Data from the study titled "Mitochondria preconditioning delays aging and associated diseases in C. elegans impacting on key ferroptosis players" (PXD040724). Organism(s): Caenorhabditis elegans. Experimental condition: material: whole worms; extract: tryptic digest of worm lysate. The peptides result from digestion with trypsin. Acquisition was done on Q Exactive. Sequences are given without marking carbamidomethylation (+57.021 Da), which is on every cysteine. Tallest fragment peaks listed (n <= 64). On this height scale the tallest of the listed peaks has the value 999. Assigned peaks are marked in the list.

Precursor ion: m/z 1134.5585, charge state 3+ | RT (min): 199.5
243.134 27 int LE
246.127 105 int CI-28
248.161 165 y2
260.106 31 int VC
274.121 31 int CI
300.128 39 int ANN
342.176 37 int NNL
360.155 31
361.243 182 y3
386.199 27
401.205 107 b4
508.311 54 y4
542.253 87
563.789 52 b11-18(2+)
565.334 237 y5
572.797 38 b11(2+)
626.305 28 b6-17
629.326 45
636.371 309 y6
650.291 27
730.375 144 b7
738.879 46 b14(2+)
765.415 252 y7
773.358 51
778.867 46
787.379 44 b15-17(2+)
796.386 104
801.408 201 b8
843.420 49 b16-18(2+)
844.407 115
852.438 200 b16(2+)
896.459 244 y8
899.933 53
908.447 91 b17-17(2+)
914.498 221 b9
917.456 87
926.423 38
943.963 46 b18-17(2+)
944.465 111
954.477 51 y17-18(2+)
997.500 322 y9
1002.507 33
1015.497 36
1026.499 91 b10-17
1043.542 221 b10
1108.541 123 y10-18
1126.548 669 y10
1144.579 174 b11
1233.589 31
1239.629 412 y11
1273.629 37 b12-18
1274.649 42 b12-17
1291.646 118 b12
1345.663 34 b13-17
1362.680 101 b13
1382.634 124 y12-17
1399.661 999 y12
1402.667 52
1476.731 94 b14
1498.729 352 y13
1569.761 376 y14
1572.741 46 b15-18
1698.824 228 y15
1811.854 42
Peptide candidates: {"ATLDKNSALETFANNLEAVCIETMEAGFLTK": "very strong"}
Mods: only the fixed ones | Formula: C147H237N37O51S2 | Precursor mass error: +0.2 ppm | Neutral mass: 3400.654 Da | Residues the ladder does not order: A1-D4, K5-S7, N15-L16, T30-K31